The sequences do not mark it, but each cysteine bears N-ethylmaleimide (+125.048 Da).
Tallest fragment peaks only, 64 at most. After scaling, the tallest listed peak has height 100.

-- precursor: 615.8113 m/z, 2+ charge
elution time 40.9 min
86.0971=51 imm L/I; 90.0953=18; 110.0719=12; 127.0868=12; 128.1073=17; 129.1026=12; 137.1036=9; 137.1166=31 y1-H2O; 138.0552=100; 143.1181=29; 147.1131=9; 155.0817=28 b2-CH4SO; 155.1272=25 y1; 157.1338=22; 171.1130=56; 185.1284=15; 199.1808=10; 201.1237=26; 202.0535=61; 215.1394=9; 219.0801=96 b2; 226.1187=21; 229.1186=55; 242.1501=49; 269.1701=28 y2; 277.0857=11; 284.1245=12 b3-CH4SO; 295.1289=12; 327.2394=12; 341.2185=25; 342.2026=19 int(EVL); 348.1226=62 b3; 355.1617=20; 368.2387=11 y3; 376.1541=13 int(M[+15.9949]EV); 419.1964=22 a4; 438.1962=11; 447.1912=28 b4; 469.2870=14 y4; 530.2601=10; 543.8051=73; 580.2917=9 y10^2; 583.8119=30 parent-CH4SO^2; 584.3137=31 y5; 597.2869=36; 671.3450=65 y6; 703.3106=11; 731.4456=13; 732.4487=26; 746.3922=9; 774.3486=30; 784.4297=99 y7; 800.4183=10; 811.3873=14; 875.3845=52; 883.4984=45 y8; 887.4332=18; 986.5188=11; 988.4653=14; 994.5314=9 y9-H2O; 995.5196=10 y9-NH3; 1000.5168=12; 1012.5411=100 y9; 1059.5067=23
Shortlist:
1. AM[+15.9949]EVLSDTVNK[+8.0142] 0.99
Formula: C44[13C]6H87N11[15N]2O20S
Theoretical neutral mass: 1229.6053 Da
Precursor error: +2.2 ppm
Intensity explained: 46%
Measured neutral mass: 1229.608 Da

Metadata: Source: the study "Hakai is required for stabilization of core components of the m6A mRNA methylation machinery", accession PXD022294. Organism(s): Drosophila melanogaster. The sample: strain: S2R+; material: cells; silac mix: Hakai knockdown (heavy) vs lacZ control knockdown (light), forward. The enzyme used for digestion was trypsin. Fragmentation: HCD; instrument: Q Exactive Plus.